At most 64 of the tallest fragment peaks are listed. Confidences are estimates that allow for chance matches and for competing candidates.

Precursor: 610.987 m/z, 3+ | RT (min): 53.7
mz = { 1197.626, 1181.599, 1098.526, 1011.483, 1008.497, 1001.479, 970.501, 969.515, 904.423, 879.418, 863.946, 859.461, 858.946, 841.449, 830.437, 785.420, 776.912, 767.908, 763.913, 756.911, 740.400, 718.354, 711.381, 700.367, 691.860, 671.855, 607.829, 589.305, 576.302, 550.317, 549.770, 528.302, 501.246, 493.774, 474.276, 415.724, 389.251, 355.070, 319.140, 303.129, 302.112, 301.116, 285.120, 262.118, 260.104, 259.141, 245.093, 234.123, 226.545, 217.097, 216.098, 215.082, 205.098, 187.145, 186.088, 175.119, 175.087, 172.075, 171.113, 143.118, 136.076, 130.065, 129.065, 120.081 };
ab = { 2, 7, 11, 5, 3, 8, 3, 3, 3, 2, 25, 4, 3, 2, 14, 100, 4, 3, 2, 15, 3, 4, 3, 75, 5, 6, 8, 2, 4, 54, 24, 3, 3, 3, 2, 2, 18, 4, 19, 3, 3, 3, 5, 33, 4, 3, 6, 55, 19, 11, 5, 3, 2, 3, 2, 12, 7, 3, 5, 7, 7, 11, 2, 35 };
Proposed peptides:
1. NFGIGQDIRPQTDLTR (confidence 99%)
Formula: C78H127N25O26
Explained intensity: 70%
Cleavages seen: 10 of 15
Protein: 60S ribosomal protein L8 (FOMPIDRAFT_1127094, S8DYJ1)
Protein positions: 72-87
Precursor neutral mass: 1829.939 Da
Residues the ladder does not order: N1-F2, P10-D13, L14-T15
Labelled peaks:
- 175.119: y1
- 389.251: y3
- 830.437: y7
- 415.724: y7^2
- 493.774: y8^2
- 550.317: y9^2
- 607.829: y10^2
- 671.855: y11^2
- 700.367: y12^2
- 756.911: y13^2
- 785.420: y14^2
- 262.118: b2
- 319.140: b3
- 259.141: y2-NH3
- 969.515: y8-NH3
- 1197.626: y10-NH3
- 691.860: y12-NH3^2
- 776.912: y14-NH3^2
- 245.093: b2-NH3
- 302.112: b3-NH3
- 234.123: a2
- 143.118: internal GI-CO
- 171.113: internal GI
- 186.088: internal GQ
- 205.098: internal FG
- 301.116: internal GQD
- 120.081: imm. F
Probably mixed in: TNSVGLYPPWEDGGRGK, charge 3, m/z 611.64; its peaks: b2 216.098, b3 303.129, y5 474.276, y6 589.305, y8 904.423, y9 1001.479, y10 1098.526

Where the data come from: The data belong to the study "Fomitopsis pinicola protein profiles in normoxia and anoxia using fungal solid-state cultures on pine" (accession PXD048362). The sample originates from Fomitopsis pinicola. Digest: trypsin. Instrument = Orbitrap Exploris 480.